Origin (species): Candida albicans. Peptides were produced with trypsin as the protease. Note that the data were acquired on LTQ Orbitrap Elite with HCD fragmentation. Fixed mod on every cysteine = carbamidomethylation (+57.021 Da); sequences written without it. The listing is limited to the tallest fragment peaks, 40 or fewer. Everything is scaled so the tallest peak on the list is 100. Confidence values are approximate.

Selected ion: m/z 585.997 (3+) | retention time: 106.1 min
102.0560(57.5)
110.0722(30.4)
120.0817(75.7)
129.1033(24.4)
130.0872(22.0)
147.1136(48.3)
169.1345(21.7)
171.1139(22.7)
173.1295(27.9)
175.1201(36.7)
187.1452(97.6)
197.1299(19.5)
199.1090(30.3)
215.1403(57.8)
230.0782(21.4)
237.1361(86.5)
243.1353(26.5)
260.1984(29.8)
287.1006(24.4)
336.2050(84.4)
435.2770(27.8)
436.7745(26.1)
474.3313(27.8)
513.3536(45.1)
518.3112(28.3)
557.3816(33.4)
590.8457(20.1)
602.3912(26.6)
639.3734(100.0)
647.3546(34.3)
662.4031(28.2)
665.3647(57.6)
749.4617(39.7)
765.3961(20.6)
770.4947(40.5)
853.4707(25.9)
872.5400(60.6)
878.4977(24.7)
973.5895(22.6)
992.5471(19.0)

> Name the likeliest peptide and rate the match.
  VHVVTEVNEFQTLLK - 99%

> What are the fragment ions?
147.1136 → y1 +K
260.1984 → y2 +L
187.1452 → y3²⁺ +L
474.3313 → y4 +T
602.3912 → y5 +Q
749.4617 → y6 +F
878.4977 → y7 +E
992.5471 → y8 +N
237.1361 → b2 +VH
336.2050 → b3 +V
435.2770 → b4 +V
665.3647 → b6 +TE
129.1033 → y1-H2O
130.0872 → y1-NH3
518.3112 → b5-H2O
647.3546 → b6-H2O
197.1299 → int TL-H2O
215.1403 → int TL
102.0560 → Imm-E
110.0722 → Imm-H
120.0817 → Imm-F